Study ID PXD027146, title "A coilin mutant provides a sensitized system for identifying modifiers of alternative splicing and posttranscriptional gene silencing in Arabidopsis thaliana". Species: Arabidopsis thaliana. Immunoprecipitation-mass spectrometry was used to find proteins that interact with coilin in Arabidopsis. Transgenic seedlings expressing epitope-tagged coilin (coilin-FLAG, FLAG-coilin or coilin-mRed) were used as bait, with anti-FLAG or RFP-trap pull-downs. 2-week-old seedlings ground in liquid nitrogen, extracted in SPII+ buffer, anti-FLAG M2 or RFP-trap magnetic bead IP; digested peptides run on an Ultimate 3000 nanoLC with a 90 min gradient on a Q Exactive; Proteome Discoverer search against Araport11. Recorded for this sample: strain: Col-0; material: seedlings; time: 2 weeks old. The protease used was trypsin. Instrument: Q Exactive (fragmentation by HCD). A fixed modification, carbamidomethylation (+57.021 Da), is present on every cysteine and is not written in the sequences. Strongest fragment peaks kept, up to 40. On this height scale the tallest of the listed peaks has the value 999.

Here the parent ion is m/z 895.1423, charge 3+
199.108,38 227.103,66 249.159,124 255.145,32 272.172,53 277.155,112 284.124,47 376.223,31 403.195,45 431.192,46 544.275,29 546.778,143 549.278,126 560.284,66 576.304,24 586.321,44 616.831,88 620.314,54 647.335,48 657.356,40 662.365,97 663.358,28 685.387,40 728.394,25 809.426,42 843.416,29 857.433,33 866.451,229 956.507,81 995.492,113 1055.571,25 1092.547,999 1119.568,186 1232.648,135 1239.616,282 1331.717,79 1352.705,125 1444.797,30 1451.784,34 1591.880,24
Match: YIVEAASKGAELVLFPEGFIGGYPR
Confidence in the match: 0.99
Alternatives: none
Chemical formula: C127H191N29O35
Theoretical neutral mass: 2682.4057 Da
Error: -0.2 ppm
Share of listed intensity explained: 91%
Observed mass: 2682.405 Da
Order not fixed by the main ion series: Y1-I2, E4-A5, S7-E11, G21-Y23, P24-R25
Marked peaks:
y2+: 272.172
y5+: 549.278
y6+: 662.365
y7+: 809.426
y8+: 866.451
y9+: 995.492
y10+: 1092.547
y10++: 546.778
y11+: 1239.616
y11++: 620.314
y12+: 1352.705
y13+: 1451.784
b2+: 277.155
b3+: 376.223
b5+: 576.304
b6+: 647.335
b11+: 1119.568
b11++: 560.284
b12+: 1232.648
b12++: 616.831
b13+: 1331.717
b14+: 1444.797
b15+: 1591.880
y2-NH3+: 255.145
b13-H2O++: 657.356
a2+: 249.159
internal PE-CO: 199.108
internal PE: 227.103
internal PEG: 284.124
internal FPEG: 431.192
internal PEGFI: 544.275